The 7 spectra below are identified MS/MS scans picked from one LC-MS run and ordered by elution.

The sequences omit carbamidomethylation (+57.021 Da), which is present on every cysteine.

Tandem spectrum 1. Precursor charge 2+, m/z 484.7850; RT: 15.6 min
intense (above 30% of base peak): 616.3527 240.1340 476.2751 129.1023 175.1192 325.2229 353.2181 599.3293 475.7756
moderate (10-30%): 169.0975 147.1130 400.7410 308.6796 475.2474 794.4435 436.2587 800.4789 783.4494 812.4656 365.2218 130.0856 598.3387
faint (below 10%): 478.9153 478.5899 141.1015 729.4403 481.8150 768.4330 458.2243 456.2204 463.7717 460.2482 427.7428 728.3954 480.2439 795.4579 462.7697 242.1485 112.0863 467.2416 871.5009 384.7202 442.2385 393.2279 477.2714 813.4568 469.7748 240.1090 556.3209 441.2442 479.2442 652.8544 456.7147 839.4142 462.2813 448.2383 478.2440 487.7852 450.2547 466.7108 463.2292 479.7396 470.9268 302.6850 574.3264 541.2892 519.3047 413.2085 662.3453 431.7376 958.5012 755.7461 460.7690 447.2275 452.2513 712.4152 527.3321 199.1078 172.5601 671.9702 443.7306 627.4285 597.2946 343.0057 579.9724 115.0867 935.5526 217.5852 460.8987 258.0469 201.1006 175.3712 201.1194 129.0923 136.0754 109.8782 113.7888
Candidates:
* PAALPTSRR | 0.99
Formula: C41H73N15O12 | Residues the ladder does not order: T6-R8
Ion assignments: y5 (616.3527), b3 (240.1340), precursor-NH3^2+ (476.2751), y1 (175.1192), a4 (325.2229), b4 (353.2181), y5-NH3 (599.3293), precursor-H2O^2+ (475.7756), b2 (169.0975), y7^2+ (400.7410), y5^2+ (308.6796), y8^2+ (436.2587), y7 (800.4789), y7-NH3 (783.4494), y6^2+ (365.2218), y5-H2O (598.3387), a2 (141.1015), y6 (729.4403), y8-NH3^2+ (427.7428), imm. R-NH3 (112.0863), PTSR internal (442.2385), y4 (519.3047), y6-NH3 (712.4152), PT internal (199.1078)

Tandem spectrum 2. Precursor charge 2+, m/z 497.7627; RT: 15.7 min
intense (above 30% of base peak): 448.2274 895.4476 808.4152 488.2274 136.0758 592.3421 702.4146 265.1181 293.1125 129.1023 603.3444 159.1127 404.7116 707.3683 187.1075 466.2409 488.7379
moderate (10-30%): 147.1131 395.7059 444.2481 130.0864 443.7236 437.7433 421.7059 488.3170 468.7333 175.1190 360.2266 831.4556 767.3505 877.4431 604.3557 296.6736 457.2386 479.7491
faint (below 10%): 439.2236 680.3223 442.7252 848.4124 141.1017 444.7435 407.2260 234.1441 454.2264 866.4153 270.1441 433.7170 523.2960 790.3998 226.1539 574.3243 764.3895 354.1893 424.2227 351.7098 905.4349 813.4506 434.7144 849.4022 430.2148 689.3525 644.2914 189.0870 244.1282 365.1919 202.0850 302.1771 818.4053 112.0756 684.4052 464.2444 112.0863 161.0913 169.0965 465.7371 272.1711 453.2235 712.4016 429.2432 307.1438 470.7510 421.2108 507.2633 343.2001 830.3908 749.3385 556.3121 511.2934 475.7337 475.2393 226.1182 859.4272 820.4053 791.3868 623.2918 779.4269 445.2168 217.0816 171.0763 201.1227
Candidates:
* VSTDTRTSK | 0.99
Formula: C39H71N13O17 | Residues the ladder does not order: T5-T7
Ion assignments: y8^2+ (448.2274), y8 (895.4476), y7 (808.4152), y5 (592.3421), y1-H2O (129.1023), a2 (159.1127), y7^2+ (404.7116), y6 (707.3683), b2 (187.1075), y1 (147.1131), y7-H2O^2+ (395.7059), y1-NH3 (130.0864), y8-H2O (877.4431), y5^2+ (296.6736), y8-H2O^2+ (439.2236), b8 (848.4124), y2 (234.1441), b3-H2O (270.1441), y7-H2O (790.3998), y6^2+ (354.1893), y6-H2O (689.3525), ST internal (189.0870), imm. R-NH3 (112.0863), ST-CO internal (161.0913), b2-H2O (169.0965), y7-NH3 (791.3868), TD internal (217.0816), ST-H2O internal (171.0763)

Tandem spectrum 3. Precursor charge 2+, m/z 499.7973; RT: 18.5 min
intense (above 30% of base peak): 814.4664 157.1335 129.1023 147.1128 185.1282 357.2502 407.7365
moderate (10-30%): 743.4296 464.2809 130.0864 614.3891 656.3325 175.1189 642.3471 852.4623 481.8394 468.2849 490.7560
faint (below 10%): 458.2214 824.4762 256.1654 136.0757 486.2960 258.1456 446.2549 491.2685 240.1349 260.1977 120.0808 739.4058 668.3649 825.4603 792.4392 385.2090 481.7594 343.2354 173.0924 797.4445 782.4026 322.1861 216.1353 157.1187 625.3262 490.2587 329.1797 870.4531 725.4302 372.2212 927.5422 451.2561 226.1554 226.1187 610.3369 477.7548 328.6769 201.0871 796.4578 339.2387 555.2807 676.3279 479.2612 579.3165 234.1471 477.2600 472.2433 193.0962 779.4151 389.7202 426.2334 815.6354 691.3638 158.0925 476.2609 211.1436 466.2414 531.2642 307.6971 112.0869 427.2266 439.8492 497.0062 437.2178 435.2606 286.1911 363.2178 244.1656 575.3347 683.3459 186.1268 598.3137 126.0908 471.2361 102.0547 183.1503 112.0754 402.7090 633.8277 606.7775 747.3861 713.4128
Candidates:
* ALAEKEPLK | 0.99
Formula: C45H79N11O14 | Residues the ladder does not order: none
Ion assignments: y7 (814.4664), a2 (157.1335), y1-H2O (129.1023), y1 (147.1128), b2 (185.1282), y3 (357.2502), y7^2+ (407.7365), y6 (743.4296), y8^2+ (464.2809), y1-NH3 (130.0864), y5 (614.3891), b6 (642.3471), y4-H2O (468.2849), b3 (256.1654), y4 (486.2960), EK internal (258.1456), EK-H2O internal (240.1349), y2 (260.1977), b7 (739.4058), b4 (385.2090), AE-CO internal (173.0924), y7-NH3 (797.4445), b6-NH3 (625.3262), AEK internal (329.1797), y6-H2O (725.4302), y6^2+ (372.2212), y8 (927.5422), AE internal (201.0871), y7-H2O (796.4578), y3-H2O (339.2387), PL internal (211.1436), y5^2+ (307.6971), y6-H2O^2+ (363.2178), imm. E (102.0547), PL-CO internal (183.1503)

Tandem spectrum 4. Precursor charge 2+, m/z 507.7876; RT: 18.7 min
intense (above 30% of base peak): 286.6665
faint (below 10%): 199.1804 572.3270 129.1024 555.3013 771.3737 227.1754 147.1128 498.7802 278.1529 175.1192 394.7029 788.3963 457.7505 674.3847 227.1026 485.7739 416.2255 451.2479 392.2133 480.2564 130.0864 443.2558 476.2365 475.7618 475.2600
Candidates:
* LITDPRSGR | 0.98
Formula: C42H75N15O14 | Residues the ladder does not order: T3-D4, P5-G8
Ion assignments: y5^2+ (286.6665), a2 (199.1804), y5 (572.3270), y5-NH3 (555.3013), y7-NH3 (771.3737), b2 (227.1754), precursor-H2O^2+ (498.7802), y5-NH3^2+ (278.1529), y1 (175.1192), y7^2+ (394.7029), y7 (788.3963), y8^2+ (451.2479), b4 (443.2558)

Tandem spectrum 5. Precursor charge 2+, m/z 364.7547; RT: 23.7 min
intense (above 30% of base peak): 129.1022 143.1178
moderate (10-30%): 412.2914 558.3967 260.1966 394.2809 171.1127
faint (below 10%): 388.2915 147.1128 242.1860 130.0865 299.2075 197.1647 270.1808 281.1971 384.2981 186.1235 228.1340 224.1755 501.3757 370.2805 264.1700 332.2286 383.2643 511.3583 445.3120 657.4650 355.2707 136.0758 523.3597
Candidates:
* AVGLKLK | 0.99
Formula: C34H65N9O8 | Residues the ladder does not order: none
Ion assignments: y1-H2O (129.1022), a2 (143.1178), GLKL internal (412.2914), y5 (558.3967), y2 (260.1966), b2 (171.1127), y3 (388.2915), y1 (147.1128), y2-H2O (242.1860), y1-NH3 (130.0865), GLK internal (299.2075), VGL internal (270.1808), b3 (228.1340), y4 (501.3757), y3-H2O (370.2805), y6 (657.4650), LKL internal (355.2707)

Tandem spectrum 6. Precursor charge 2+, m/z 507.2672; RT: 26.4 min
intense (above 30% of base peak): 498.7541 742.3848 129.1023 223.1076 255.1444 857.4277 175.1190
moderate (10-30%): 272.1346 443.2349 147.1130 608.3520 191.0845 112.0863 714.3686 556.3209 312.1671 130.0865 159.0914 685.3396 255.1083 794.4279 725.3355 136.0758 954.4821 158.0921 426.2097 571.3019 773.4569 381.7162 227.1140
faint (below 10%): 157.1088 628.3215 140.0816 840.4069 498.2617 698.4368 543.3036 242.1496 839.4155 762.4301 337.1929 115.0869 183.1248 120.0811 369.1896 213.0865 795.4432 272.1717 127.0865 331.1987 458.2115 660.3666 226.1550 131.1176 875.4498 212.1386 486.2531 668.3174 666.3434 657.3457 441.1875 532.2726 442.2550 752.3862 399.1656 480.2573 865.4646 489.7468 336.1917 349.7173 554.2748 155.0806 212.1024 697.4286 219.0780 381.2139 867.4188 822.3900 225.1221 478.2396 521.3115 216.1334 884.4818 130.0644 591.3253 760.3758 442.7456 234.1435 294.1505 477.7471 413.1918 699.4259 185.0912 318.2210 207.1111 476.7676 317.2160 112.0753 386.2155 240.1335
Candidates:
* RDWLGGGPR | 0.99
Formula: C44H68N16O12 | Residues the ladder does not order: none
Ion assignments: precursor-NH3^2+ (498.7541), y2-NH3 (255.1444), y8 (857.4277), y1 (175.1190), b2 (272.1346), y5 (443.2349), imm. R-NH3 (112.0863), y6 (556.3209), y3-NH3 (312.1671), imm. W (159.0914), b6 (685.3396), b2-NH3 (255.1083), b7-NH3 (725.3355), y1-NH3 (158.0921), y5-NH3 (426.2097), b4 (571.3019), y1-H2O (157.1088), b5 (628.3215), y8-NH3 (840.4069), precursor-H2O^2+ (498.2617), a4 (543.3036), b8 (839.4155), y4-NH3 (369.1896), y2 (272.1717), GP-CO internal (127.0865), b3 (458.2115), b6-NH3 (668.3174), a6 (657.3457), b3-NH3 (441.1875), b4-NH3 (554.2748), GP internal (155.0806), GGP internal (212.1024), b8-NH3 (822.3900), y4 (386.2155)

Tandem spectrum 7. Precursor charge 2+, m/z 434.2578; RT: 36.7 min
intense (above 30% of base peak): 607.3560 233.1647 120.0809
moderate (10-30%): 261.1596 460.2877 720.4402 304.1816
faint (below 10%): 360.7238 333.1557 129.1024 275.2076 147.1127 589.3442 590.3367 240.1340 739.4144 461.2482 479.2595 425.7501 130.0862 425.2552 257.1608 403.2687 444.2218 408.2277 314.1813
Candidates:
* FLFGQKK | 0.99
Formula: C43H66N10O9 | Residues the ladder does not order: none
Ion assignments: y5 (607.3560), a2 (233.1647), imm. F (120.0809), b2 (261.1596), y4 (460.2877), y6 (720.4402), y5^2+ (304.1816), y6^2+ (360.7238), FGQ internal (333.1557), y1-H2O (129.1024), y2 (275.2076), y1 (147.1127), FGQK internal (461.2482), y1-NH3 (130.0862), precursor-H2O^2+ (425.2552), QK internal (257.1608), y3 (403.2687), b3 (408.2277), GQK internal (314.1813)

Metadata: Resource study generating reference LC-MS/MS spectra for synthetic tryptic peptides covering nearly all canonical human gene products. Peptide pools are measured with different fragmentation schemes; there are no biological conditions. The data were collected using HCD fragmentation. No biological sample was used; the peptides were synthesised.